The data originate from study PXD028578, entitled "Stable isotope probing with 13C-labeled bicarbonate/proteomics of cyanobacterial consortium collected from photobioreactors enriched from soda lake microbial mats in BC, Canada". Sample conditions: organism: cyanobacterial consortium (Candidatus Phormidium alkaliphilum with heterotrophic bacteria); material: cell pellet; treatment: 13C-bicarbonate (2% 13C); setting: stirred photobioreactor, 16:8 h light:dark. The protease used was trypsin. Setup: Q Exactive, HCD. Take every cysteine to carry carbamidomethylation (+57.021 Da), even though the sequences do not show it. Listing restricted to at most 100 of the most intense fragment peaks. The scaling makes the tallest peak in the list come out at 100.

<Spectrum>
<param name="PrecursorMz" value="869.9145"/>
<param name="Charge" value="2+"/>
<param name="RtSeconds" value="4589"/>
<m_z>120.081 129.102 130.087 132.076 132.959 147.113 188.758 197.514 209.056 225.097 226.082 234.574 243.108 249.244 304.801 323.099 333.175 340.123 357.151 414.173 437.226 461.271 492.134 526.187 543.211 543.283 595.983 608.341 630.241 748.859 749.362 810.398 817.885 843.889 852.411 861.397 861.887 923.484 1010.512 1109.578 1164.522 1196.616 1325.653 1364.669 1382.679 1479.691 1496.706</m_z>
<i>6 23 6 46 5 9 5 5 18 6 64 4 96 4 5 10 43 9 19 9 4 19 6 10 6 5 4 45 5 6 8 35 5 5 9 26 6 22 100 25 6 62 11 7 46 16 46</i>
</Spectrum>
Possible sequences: {"NQNGESVSLSDFKGEK": 0.99}
Modified residues: none | Formula: C72H115N21O29 | Calculated mass: 1737.8170 Da | Precursor error: -1.4 ppm | Bond coverage: 12 of 15 | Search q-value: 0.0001 | Observed mass: 1737.814 Da | Residues the ladder does not order: N1-Q2, S10-D11, G14-E15
Peak labels: imm F (120.081); y1-H2O (129.102); y1-NH3 (130.087); y1 (147.113); b2-H2O (225.097); b2-NH3 (226.082); b2 (243.108); y3 (333.175); b3-NH3 (340.123); b3 (357.151); b4 (414.173); y4 (461.271); b5-NH3 (526.187); b5 (543.211); y5 (608.341); b6 (630.241); y14++ (748.859); y14++ iso1 (749.362); y7 (810.398); precursor-NH3++ (861.397); y8 (923.484); y9 (1010.512); y10 (1109.578); y11 (1196.616); y12 (1325.653); y13-H2O (1364.669); y13 (1382.679); y14-NH3 (1479.691); y14 (1496.706)